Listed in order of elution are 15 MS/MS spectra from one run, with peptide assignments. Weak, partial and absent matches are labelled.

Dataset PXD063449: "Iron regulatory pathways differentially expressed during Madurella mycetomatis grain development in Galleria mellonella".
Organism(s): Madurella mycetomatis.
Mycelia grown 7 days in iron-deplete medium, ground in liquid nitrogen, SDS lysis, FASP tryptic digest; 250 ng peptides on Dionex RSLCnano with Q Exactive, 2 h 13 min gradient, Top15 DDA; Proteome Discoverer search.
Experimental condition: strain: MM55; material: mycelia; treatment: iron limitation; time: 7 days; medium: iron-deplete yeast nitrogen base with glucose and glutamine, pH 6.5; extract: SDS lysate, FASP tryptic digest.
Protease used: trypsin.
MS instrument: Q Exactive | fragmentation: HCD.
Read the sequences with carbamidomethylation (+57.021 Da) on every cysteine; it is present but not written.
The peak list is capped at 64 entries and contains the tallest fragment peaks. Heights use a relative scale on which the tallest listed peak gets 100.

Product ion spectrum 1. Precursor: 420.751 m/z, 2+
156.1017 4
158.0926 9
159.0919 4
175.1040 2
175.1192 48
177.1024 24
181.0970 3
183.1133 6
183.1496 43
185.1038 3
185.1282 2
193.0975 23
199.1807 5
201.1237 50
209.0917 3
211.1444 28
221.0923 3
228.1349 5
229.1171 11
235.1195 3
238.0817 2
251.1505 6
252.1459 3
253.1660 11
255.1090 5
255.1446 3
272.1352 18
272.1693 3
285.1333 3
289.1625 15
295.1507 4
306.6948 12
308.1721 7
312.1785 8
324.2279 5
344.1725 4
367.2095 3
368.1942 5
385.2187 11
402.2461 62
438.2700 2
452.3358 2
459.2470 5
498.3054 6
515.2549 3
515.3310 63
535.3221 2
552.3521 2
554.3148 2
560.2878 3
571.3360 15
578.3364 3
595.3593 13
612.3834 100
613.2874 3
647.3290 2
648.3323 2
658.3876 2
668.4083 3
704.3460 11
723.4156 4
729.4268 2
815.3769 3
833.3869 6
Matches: {"VEPLLNR": 0.99}
Monoisotopic mass: 839.4865 Da
Precursor neutral mass: 839.487 Da
Stretches of unproven order: V1-E2
What each peak is:
158.0926	y_1-NH3
175.1192	y_1
183.1496	internal PL-CO
201.1237	a_2
211.1444	internal PL
228.1349	internal LN
229.1171	b_2
272.1352	y_2-NH3
289.1625	y_2
306.6948	y_5²⁺
324.2279	internal PLL
385.2187	y_3-NH3
402.2461	y_3
438.2700	internal PLLN
498.3054	y_4-NH3
515.3310	y_4
595.3593	y_5-NH3
612.3834	y_5
723.4156	y_6-H2O

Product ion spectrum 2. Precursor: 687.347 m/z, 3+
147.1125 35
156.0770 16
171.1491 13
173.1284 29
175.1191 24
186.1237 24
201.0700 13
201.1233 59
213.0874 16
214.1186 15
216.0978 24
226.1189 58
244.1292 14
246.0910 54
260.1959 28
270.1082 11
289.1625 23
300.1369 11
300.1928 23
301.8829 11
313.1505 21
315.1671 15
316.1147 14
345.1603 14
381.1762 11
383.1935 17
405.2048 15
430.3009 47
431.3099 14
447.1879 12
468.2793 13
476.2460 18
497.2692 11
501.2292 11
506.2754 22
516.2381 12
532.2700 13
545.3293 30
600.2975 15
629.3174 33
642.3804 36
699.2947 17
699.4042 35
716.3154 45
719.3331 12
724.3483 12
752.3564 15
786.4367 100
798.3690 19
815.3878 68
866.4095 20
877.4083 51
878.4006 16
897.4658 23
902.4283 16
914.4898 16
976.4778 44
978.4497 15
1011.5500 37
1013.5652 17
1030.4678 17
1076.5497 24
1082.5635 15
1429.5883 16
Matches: {"NTGKDAEVYAPQSGPN(+0.98)GLIK": 0.99}
Monoisotopic mass: 2059.0222 Da
Precursor neutral mass: 2059.019 Da
Stretches of unproven order: N1-T2, G3-D5, A6-E7, G17-L18
What each peak is:
147.1125	y_1
186.1237	internal GK
213.0874	internal PN(+0.98)
216.0978	b_2
226.1189	internal PQ
244.1292	internal KD
260.1959	y_2
270.1082	internal GPN(+0.98)
313.1505	internal PQS
315.1671	internal KDA
316.1147	internal DAE
383.1935	internal PN(+0.98)GL
430.3009	y_4
497.2692	y_10-H2O²⁺
506.2754	y_10²⁺
516.2381	b_5
545.3293	y_5
642.3804	y_6
699.2947	b_7-NH3
699.4042	y_7
716.3154	b_7
786.4367	y_8
798.3690	b_8-NH3
815.3878	b_8
897.4658	y_9-NH3
914.4898	y_9
978.4497	b_9
1011.5500	y_10

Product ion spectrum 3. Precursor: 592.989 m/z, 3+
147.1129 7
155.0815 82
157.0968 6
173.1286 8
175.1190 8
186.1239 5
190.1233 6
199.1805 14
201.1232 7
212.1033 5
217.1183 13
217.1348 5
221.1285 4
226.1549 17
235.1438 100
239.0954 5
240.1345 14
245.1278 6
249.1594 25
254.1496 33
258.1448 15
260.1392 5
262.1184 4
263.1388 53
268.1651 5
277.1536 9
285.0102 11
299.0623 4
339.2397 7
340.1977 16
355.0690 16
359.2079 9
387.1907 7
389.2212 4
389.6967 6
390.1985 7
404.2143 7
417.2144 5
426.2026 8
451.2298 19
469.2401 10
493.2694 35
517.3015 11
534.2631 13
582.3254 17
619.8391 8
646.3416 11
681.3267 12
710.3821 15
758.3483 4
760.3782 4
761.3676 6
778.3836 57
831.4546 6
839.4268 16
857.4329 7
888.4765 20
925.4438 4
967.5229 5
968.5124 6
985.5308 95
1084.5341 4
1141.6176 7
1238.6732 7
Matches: {"YVYLPGVPGGKEIQEK": 0.99}
Monoisotopic mass: 1775.9458 Da
Precursor neutral mass: 1775.945 Da
Stretches of unproven order: Y1-V2, G6-V7, G10-K11, Q14-E15
What each peak is:
147.1129	y_1
155.0815	internal PG
157.0968	internal GV
186.1239	internal GK
212.1033	internal PGG
235.1438	a_2
245.1278	b_2-H2O
249.1594	internal YL-CO
254.1496	internal PGV
258.1448	y_2-H2O
263.1388	b_2
268.1651	internal LPG
277.1536	internal YL
340.1977	internal PGGK
387.1907	y_3-NH3
404.2143	y_3
426.2026	b_3
469.2401	internal PGGKE
493.2694	y_9²⁺
517.3015	y_4
582.3254	internal PGGKEI
619.8391	y_12²⁺
646.3416	y_5
831.4546	y_7
888.4765	y_8
967.5229	y_9-H2O
968.5124	y_9-NH3
985.5308	y_9
1141.6176	y_11
1238.6732	y_12

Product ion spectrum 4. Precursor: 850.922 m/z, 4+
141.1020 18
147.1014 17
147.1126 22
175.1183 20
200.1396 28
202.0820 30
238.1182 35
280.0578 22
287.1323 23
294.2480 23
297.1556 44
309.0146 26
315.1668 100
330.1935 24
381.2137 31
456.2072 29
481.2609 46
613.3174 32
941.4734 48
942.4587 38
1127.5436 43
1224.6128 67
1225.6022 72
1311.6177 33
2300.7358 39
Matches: {"NSLVAPTISAPKDDPN(+0.98)GQNPASPWGPNDASRPK isolated at M+1": 0.40, "NSLVAPTISAPKDDPNGQN(+0.98)PASPWGPNDASRPK isolated at M+1": 0.10, "NSLVAPTISAPKDDPNGQNPASPWGPN(+0.98)DASRPK isolated at M+1": 0.05, "another sequence or form": 0.45}
Precursor neutral mass: 3399.659 Da (M+1 peak)
What each peak is for the first candidate:
147.1126	y_1
202.0820	b_2
297.1556	b_3-H2O
315.1668	b_3
456.2072	internal PKDD
941.4734	y_9
1127.5436	y_10
1224.6128	y_11

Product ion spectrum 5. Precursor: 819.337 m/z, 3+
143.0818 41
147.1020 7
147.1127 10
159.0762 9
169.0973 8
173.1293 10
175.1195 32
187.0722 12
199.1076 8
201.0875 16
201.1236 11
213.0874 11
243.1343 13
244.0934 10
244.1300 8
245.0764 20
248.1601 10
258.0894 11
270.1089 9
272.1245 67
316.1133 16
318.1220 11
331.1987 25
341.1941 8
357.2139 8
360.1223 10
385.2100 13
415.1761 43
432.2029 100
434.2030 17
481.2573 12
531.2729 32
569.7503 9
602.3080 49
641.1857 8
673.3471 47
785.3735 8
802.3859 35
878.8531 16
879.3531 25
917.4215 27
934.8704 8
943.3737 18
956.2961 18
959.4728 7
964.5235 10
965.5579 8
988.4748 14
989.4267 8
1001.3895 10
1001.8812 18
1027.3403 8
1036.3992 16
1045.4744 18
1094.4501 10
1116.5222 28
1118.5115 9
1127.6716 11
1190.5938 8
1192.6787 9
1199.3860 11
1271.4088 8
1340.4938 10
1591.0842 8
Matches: {"AAELADEGAEDMDAGADEAAVPCR with a sodium ion in place of a proton (+21.982 Da) (unlocalised)": 0.90}
Precursor neutral mass: 2454.989 Da
What each peak is:
143.0818	b_2
159.0762	internal AD-CO
175.1195	y_1
187.0722	internal AD
201.0875	internal AE
243.1343	internal EL
244.0934	internal DAG
244.1300	a_3
245.0764	internal DE
258.0894	internal PC
272.1245	b_3
316.1133	internal ADE
318.1220	y_2-NH3
357.2139	a_4
385.2100	b_4
415.1761	y_3-NH3
432.2029	y_3
531.2729	y_4
602.3080	y_5
673.3471	y_6
785.3735	y_7-NH3
802.3859	y_7
878.8531	y_17²⁺
879.3531	y_17²⁺ M+1
917.4215	y_8
943.3737	y_18²⁺
1036.3992	y_20²⁺
1045.4744	y_10
1116.5222	y_11
1340.4938	b_13

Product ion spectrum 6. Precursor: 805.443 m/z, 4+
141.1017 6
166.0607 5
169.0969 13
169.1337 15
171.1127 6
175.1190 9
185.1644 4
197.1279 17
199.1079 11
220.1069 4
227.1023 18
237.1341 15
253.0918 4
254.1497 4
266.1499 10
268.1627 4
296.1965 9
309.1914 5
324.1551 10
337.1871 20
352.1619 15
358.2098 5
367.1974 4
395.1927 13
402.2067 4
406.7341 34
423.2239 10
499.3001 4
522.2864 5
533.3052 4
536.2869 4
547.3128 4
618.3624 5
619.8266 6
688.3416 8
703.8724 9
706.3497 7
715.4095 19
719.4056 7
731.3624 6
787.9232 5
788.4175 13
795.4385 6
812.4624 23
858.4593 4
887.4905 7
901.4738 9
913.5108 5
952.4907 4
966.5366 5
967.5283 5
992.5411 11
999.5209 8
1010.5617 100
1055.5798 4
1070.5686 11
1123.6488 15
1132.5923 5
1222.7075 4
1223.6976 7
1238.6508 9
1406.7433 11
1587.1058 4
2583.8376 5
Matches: {"VHDPKEPPVAPAPAPAPEPVVLPTPPASSVVR": 0.99}
Monoisotopic mass: 3217.7499 Da
Precursor neutral mass: 3217.743 Da
Stretches of unproven order: V1-H2, P4-E6, P8-V9, P11-A12, P13-A14, P15-A16, P17-V20, S28-V31
What each peak is:
141.1017	internal AP-CO
169.0969	internal AP
169.1337	internal PV-CO
171.1127	internal VA
175.1190	y_1
197.1279	internal PV
199.1079	internal PT
227.1023	internal EP
237.1341	b_2
253.0918	internal HD
266.1499	internal PAP
296.1965	internal PVV
324.1551	internal EPP
337.1871	internal APAP
352.1619	b_3
358.2098	y_7²⁺
367.1974	internal TPPA
395.1927	internal PAPE
402.2067	b_7²⁺
406.7341	y_8²⁺
423.2239	internal EPPV
533.3052	internal PPVAPA
547.3128	y_5
618.3624	y_6
619.8266	b_12²⁺
688.3416	b_6-H2O
703.8724	b_14²⁺
706.3497	b_6
715.4095	y_7
787.9232	b_16²⁺
795.4385	y_8-NH3
812.4624	y_8
913.5108	y_9
992.5411	y_10-H2O
999.5209	b_9
1010.5617	y_10
1070.5686	b_10
1123.6488	y_11
1222.7075	y_12
1238.6508	b_12
1406.7433	b_14

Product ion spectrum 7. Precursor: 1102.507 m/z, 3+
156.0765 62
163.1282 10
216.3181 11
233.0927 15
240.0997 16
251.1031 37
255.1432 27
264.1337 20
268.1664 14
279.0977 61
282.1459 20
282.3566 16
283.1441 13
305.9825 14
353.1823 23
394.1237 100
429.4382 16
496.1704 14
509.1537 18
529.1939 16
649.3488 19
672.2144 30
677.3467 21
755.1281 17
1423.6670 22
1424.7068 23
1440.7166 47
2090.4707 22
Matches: {"YDDYDFPTTAPVAQSGHPGYLTAQQQAQVH": 0.60, "another sequence or form": 0.40}
Precursor neutral mass: 3304.499 Da
What each peak is:
156.0765	y_1
251.1031	a_2
255.1432	y_2
268.1664	internal APV
279.0977	b_2
394.1237	b_3
509.1537	internal DDYD
672.2144	b_5
1440.7166	y_13

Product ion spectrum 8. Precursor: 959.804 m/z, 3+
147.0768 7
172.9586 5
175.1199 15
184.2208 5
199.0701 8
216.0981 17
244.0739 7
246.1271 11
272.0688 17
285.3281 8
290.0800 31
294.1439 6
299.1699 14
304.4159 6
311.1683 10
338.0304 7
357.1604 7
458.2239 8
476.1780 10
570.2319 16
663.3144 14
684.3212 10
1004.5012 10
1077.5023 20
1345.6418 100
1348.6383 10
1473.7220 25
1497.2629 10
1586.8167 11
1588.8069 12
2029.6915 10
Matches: {"ECIQGLINTEMIKPEDEIVSTYHR isolated at M+2": 0.90}
Monoisotopic mass: 2874.3892 Da
Precursor neutral mass: 2876.390 Da (M+2 peak)
Stretches of unproven order: E1-C2, I3-M11, P14-D16, E17-V19, S20-H23
What each peak is:
175.1199	y_1
216.0981	internal NT
272.0688	b_2-H2O
290.0800	b_2
299.1699	internal IQG
458.2239	internal INTE
476.1780	internal NTEM
570.2319	b_5-H2O
663.3144	y_5
1004.5012	y_8
1345.6418	y_11
1473.7220	y_12
1586.8167	y_13

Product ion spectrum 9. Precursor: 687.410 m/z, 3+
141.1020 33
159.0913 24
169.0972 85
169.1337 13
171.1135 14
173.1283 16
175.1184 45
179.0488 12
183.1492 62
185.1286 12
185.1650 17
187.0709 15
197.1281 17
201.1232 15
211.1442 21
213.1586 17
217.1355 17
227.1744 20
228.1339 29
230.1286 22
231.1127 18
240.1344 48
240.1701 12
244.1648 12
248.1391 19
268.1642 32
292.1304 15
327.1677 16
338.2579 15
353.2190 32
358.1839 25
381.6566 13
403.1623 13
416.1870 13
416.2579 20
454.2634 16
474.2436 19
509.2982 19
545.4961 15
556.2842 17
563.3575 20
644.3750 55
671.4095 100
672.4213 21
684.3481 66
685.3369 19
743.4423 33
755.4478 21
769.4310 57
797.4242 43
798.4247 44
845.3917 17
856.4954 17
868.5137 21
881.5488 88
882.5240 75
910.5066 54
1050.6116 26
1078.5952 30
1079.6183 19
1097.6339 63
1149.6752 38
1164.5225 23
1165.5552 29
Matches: {"SNRPTQILPAVPLPAALTAK isolated at M+2": 0.90}
Monoisotopic mass: 2057.1997 Da
Precursor neutral mass: 2059.208 Da (M+2 peak)
Stretches of unproven order: S1-R3, P4-T5, P9-A10, P12-L13, P14-K20
What each peak is:
201.1232	y_2-NH3
240.1344	internal PAA
268.1642	internal PAV
327.1677	internal PTQ
353.2190	internal LPAA
358.1839	b_3
454.2634	internal PAALT
556.2842	b_5
563.3575	internal PLPAAL
671.4095	y_7
684.3481	b_6
743.4423	y_15-NH3²⁺
769.4310	b_15-H2O²⁺
797.4242	b_7
798.4247	b_7 M+1
881.5488	y_9
910.5066	b_8
1050.6116	a_10
1078.5952	b_10

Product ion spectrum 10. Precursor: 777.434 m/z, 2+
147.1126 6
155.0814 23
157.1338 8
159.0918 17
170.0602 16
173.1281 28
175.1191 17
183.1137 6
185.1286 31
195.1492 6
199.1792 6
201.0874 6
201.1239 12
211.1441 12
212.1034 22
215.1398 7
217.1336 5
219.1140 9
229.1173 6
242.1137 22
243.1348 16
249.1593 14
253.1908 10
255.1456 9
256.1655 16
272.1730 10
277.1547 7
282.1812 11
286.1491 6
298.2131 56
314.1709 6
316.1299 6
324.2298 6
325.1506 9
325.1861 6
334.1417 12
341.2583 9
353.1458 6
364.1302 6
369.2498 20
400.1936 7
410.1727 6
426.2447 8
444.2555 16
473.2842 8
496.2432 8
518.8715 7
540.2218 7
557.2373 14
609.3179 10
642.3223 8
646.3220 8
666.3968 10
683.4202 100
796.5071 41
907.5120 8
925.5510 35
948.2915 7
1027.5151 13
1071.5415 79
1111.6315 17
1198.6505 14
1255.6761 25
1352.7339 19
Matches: {"LALAIPNLTSDATPR isolated at M+1": 0.90}
Monoisotopic mass: 1551.8621 Da
Precursor neutral mass: 1552.853 Da (M+1 peak)
Stretches of unproven order: L1-A2, P6-T9, S10-D11, A12-T13
What each peak is:
157.1338	a_2
175.1191	y_1
185.1286	b_2
255.1456	y_2-NH3
256.1655	internal ALA
272.1730	y_2
282.1812	internal AIP
298.2131	b_3
325.1861	internal IPN
369.2498	b_4
426.2447	y_4-H2O
444.2555	y_4
646.3220	y_6
1071.5415	y_10
1255.6761	y_12

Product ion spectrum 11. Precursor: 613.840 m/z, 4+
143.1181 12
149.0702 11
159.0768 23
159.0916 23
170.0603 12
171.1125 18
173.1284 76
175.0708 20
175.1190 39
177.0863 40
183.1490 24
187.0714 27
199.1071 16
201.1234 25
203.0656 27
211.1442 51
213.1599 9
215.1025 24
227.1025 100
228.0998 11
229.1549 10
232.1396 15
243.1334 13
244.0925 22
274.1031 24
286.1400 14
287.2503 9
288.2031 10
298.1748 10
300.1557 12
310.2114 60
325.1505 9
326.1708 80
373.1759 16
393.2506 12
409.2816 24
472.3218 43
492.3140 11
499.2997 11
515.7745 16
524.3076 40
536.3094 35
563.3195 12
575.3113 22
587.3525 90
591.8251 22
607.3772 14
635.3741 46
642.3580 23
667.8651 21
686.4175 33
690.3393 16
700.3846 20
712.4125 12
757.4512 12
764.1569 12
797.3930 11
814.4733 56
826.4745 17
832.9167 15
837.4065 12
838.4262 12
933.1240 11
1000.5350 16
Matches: {"KRLEDIAGLEGVGLGEGAVDALIR isolated at M+1": 0.90}
Monoisotopic mass: 2450.3493 Da
Precursor neutral mass: 2451.331 Da (M+1 peak)
Stretches of unproven order: K1-D5, I6-A7, G8-E10, V12-L14, G15-E16, A21-L22
What each peak is:
175.1190	y_1
244.0925	internal GEG
286.1400	internal EGV
288.2031	y_2
300.1557	internal DIA
472.3218	y_4
563.3195	b_10²⁺
587.3525	y_5
591.8251	b_11²⁺
635.3741	y_13²⁺
642.3580	b_5
686.4175	y_6
757.4512	y_7
814.4733	y_8
826.4745	b_7
1000.5350	y_10

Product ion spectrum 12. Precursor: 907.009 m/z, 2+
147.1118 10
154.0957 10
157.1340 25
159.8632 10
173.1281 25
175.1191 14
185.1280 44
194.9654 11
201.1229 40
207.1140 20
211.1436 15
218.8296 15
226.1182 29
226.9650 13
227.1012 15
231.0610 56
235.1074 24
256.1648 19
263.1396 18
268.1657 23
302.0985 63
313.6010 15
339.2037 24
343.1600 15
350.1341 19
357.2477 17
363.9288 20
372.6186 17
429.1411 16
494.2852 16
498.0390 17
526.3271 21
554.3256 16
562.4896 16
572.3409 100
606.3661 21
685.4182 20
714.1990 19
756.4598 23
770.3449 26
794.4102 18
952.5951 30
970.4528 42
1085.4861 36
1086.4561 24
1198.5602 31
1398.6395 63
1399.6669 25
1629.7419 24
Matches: {"LAAYDVVEPVALPQLSK": 0.90}
Monoisotopic mass: 1812.0033 Da
Precursor neutral mass: 1812.003 Da
Stretches of unproven order: L1-A2, Y4-E8, P9-V10, P13-S16
What each peak is:
147.1118	y_1
157.1340	a_2
185.1280	b_2
256.1648	b_3
268.1657	internal PVA
339.2037	internal LPQ
350.1341	internal AYD
554.3256	y_5-H2O
572.3409	y_5
685.4182	y_6
756.4598	y_7
952.5951	y_9

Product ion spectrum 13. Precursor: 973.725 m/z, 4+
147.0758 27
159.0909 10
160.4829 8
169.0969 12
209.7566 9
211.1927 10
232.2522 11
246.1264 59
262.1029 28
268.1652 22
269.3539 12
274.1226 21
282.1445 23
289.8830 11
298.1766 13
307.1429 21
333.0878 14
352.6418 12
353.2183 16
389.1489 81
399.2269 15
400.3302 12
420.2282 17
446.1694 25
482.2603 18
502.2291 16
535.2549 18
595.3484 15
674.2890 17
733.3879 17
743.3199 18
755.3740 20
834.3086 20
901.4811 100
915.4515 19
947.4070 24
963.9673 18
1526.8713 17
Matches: {"CLDLGCDIICAQGGEGGGHTGHVPTTVLIPAVVDLCK isolated at M+2": 0.90}
Monoisotopic mass: 3888.8631 Da
Precursor neutral mass: 3890.871 Da (M+2 peak)
Stretches of unproven order: C1-L2, G5-D7, I9-I29, P30-A31, C36-K37
What each peak is:
169.0969	internal PA
246.1264	a_2
268.1652	internal PAV
274.1226	b_2
298.1766	internal VPT
307.1429	y_2
333.0878	internal GCD
389.1489	b_3
399.2269	internal LDLG
420.2282	y_3
446.1694	internal DLGC
482.2603	internal PAVVD
502.2291	b_4
535.2549	y_4
595.3484	internal PAVVDL
733.3879	y_6
834.3086	b_7
901.4811	y_8
947.4070	b_8

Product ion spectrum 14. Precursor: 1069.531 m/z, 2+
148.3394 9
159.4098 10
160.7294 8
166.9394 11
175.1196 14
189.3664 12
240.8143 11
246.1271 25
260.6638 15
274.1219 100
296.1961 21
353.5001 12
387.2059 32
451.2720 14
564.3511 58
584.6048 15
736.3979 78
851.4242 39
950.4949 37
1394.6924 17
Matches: {"ICILQDESIDVN(+0.98)GDLYIR isolated at M+1": 0.80, "another sequence or form": 0.20}
Precursor neutral mass: 2137.047 Da (M+1 peak)
What each peak is:
175.1196	y_1
246.1271	a_2
274.1219	b_2
387.2059	b_3
451.2720	y_3
564.3511	y_4
736.3979	y_6
851.4242	y_7
950.4949	y_8
1394.6924	y_12

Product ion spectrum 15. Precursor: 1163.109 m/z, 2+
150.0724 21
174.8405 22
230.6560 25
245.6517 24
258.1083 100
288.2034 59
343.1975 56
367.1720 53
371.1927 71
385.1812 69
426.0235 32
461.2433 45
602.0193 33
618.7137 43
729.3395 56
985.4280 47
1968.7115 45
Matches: {"AADIVGSDIIGTVVNAPLSFHTQ": 0.60, "another sequence or form": 0.40}
Precursor neutral mass: 2324.203 Da
What each peak is:
258.1083	b_3
343.1975	a_4
367.1720	y_3-H2O
371.1927	b_4
385.1812	y_3
729.3395	b_8